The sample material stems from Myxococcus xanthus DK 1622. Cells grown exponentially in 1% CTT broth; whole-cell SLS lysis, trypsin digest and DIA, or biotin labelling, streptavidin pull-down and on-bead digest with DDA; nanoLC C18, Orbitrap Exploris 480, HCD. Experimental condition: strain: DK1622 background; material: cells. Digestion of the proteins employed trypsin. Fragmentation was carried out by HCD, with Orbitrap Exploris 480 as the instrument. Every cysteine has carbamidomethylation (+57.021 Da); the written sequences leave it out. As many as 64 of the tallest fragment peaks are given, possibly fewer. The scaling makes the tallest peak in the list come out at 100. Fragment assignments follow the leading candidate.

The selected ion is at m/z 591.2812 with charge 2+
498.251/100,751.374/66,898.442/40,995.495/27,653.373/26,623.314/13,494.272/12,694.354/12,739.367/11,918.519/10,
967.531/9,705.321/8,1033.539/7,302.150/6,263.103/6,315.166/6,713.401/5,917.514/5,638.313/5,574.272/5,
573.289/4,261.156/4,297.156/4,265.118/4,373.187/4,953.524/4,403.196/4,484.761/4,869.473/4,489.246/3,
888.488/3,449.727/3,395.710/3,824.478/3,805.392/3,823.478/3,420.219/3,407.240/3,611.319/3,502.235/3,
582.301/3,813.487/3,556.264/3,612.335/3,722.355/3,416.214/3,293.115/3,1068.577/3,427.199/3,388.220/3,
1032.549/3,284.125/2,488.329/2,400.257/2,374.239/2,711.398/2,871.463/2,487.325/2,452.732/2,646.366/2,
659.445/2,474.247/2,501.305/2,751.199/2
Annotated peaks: [(494.272, "y4"), (623.314, "y5"), (694.354, "y6"), (751.374, "y7"), (898.442, "y8"), (449.727, "y8++"), (995.495, "y9"), (498.251, "y9++"), (284.125, "b3"), (489.246, "y9-H2O++"), (302.150, "internal PFG"), (373.187, "internal PFGA")]
Proposed sequence: GEPFGAEGYVR
Assignment confidence: 0.99
Theoretical neutral mass: 1180.5513 Da; Mass error: -2.9 ppm; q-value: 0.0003; Species: Myxococcus xanthus; Measured neutral mass: 1180.548 Da; Order not shown by the fragments: G1-E2, G8-R11